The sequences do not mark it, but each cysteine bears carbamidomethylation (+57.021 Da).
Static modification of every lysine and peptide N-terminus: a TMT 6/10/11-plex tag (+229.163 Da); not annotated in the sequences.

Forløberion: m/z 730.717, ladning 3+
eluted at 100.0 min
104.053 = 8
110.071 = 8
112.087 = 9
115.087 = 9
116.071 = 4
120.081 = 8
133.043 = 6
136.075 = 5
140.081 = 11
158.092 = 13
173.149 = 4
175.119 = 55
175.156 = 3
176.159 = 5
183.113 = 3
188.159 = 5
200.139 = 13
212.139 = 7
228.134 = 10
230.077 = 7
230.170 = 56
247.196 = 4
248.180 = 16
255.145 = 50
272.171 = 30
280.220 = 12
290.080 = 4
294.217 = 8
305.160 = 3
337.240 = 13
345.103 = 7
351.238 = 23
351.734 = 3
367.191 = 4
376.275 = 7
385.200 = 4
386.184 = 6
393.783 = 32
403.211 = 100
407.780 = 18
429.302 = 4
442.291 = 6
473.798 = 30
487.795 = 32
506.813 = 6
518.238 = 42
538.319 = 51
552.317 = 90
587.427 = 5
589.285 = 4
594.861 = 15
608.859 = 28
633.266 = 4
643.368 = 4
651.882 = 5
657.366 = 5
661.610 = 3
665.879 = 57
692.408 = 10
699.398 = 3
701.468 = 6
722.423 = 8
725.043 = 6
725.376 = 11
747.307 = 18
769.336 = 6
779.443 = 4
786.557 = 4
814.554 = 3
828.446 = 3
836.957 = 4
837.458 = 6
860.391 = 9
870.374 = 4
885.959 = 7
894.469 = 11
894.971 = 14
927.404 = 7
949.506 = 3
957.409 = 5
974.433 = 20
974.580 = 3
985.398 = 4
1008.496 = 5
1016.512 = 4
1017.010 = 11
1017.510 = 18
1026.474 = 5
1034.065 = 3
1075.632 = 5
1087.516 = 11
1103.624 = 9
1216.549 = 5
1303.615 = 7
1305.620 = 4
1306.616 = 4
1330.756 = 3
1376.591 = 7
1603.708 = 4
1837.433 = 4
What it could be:
  KNLCEININDDMPR (prob. 99%)
Chemical formula: C86[13C]8H158N24[15N]2O29S2; Calculated monoisotopic mass: 2189.1339 Da; Explained intensity: 69%; Backbone bonds with an ion: 13 of 13; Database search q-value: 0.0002; Protein: WD repeat-containing protein 91 (Wdr91, Q7TMQ7); Species: Mus musculus; Neutral mass: 2189.129 Da; Residues whose order the peaks leave open: none
Peak assignments: imm(M) = 104.053, imm(R-17) = 112.087, imm(C(cam)) = 133.043, y1-17 = 158.092, y1 = 175.119, int(NL-28) = 200.139, int(NL) = 228.134, int(ND) = 230.077, tag ion = 230.170, y2-17 = 255.145, y2 = 272.171, int(CE) = 290.080, b1^2 = 294.217, int(NDD) = 345.103, b2^2 = 351.238, y3-18 = 385.200, y3-17 = 386.184, y3 = 403.211, b3^2 = 407.780, b4^2 = 487.795, y4 = 518.238, b5^2 = 552.317, b1 = 587.427, b6^2 = 608.859, y5 = 633.266, b7-17^2 = 657.366, b7^2 = 665.879, b2 = 701.468, b8^2 = 722.423, precursor-17^3 = 725.043, precursor-17^3 13C = 725.376, y6 = 747.307, b9^2 = 779.443, a3 = 786.557, b3 = 814.554, b10-17^2 = 828.446, b10^2 = 836.957, b10^2 13C = 837.458, y7 = 860.391, b11-17^2 = 885.959, b11^2 = 894.469, b11^2 13C = 894.971, y8-17 = 957.409, y8 = 974.433, b4 = 974.580, a5 = 1075.632, y9 = 1087.516, b5 = 1103.624, y10 = 1216.549, b7 = 1330.756, y11 = 1376.591, y13 = 1603.708

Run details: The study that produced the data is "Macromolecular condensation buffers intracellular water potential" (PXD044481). Taxonomy: Mus musculus. Sample conditions: material: primary lung fibroblasts; tmt channels: control, hypoosmotic, hyperosmotic, low temperature, high temperature (duplicates) mixed in one run. Proteolysis: trypsin. Instrument used: Q Exactive. Fragmentation used: HCD.